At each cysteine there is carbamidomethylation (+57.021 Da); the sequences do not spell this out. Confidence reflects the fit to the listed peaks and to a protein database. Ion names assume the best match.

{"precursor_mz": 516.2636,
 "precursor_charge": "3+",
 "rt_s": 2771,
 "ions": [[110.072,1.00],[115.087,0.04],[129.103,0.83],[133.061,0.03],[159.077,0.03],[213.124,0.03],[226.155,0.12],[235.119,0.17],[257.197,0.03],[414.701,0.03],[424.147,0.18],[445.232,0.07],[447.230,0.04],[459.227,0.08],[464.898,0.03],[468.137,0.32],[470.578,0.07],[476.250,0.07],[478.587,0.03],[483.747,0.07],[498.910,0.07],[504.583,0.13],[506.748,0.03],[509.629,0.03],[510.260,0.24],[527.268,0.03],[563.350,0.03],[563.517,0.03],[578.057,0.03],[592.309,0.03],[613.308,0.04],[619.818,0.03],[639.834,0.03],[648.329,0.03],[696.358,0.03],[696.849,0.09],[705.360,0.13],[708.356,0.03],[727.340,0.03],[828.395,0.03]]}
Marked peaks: 133.061 (y1 +N), 476.250 (y5), 613.308 (y6 +H), 727.340 (y7 +N), 828.395 (y8 +T), 414.701 (y8++), 592.309 (y11++ +NKL), 705.360 (y13++ +PE), 470.578 (y13+++), 235.119 (b2 +HP), 459.227 (y5-NH3), 648.329 (y12-NH3++), 696.358 (y13-H2O++), 696.849 (y13-NH3++), 527.268 (b9-H2O++), 619.818 (b11-H2O++), 510.260 (prec-H2O+++), 159.077 (int(TG)), 110.072 (immonium H)
Interpretation: HPENKLTNHGKTGN [secure]
Modified residues: none; Elemental formula: C64H103N23O22; Monoisotopic mass: 1545.7648 Da; Mass error: +2.7 ppm; Bond coverage: 8 of 13; Species: Homo sapiens

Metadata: The specimen is from Homo sapiens. Experimental condition: material: glioblastoma cell line cells. Fragmentation: HCD.